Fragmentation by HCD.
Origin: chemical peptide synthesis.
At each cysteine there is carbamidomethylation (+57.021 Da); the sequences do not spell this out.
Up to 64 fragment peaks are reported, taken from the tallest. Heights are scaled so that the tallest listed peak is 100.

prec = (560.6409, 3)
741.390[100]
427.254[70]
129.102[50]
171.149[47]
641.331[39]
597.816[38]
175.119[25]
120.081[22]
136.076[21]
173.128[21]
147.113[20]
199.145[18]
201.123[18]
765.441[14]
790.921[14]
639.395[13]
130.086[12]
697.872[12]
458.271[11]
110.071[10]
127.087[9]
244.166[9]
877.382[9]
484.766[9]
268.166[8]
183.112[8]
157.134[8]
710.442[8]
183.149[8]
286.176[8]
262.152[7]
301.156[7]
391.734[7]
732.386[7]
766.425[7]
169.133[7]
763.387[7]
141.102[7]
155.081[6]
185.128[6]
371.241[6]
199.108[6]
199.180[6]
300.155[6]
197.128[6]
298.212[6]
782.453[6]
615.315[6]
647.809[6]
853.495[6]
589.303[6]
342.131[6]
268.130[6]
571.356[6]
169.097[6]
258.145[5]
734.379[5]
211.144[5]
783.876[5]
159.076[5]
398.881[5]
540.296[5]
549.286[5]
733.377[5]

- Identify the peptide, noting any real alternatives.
  VVSLSPEDAPGPSLRR, probability 0.99

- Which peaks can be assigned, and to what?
  741.390 [y14^2]; 427.254 [y8^2]; 171.149 [a2]; 641.331 [y12^2]; 597.816 [y11^2]; 175.119 [y1]; 173.128 [internal-SL-CO]; 199.145 [b2]; 201.123 [internal-SL]; 765.441 [y7-NH3]; 790.921 [y15^2]; 697.872 [y13^2]; 127.087 [internal-PG-CO]; 484.766 [y9^2]; 268.166 [b3-H2O]; 183.112 [internal-SL-H2O]; 286.176 [b3]; 391.734 [y7^2]; 732.386 [y14-H2O^2]; 141.102 [internal-AP-CO]; 155.081 [internal-PG]; 782.453 [y7]; 853.495 [y8]; 589.303 [y11-NH3^2]; 342.131 [internal-PED]; 169.097 [internal-AP]; 549.286 [y10^2]

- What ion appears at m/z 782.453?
  The peak at m/z 782.453 is y7: the last 7 residues (PGPSLRR), charge 1+.